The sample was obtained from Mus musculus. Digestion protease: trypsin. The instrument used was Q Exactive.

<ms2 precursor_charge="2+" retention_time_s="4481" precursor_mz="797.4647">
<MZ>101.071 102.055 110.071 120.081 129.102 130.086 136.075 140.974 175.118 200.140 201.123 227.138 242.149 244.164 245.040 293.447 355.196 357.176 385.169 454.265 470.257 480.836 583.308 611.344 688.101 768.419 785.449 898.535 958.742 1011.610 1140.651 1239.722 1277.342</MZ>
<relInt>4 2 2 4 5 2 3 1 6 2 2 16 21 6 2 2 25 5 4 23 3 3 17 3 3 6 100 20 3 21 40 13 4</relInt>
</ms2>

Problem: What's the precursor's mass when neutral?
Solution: Neutral mass: 1592.915 Da; formula: (m/z − 1.00728) × 2.

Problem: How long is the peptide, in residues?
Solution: 14 residues long.

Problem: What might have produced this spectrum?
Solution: [Acetyl]-ALQVELIPTGEIIR
How sure: firm, 99%

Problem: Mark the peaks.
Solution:
101.071  immonium Q
102.055  immonium E
175.118  y1
227.138  b2
242.149  int(LQ)
355.196  b3
357.176  int(QVE)
385.169  int(PTGE)
454.265  b4
470.257  int(LQVE)
583.308  b5
768.419  y7-NH3
785.449  y7
898.535  y8
1011.610  y9
1140.651  y10
1239.722  y11

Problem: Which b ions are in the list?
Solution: b2, b3, b4 and b5.

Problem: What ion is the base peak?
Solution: The peak at m/z 785.449 belongs to y7, i.e. the last 7 residues (PTGEIIR), charge 1+.

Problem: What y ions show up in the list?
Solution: y1, y7, y8, y9, y10 and y11.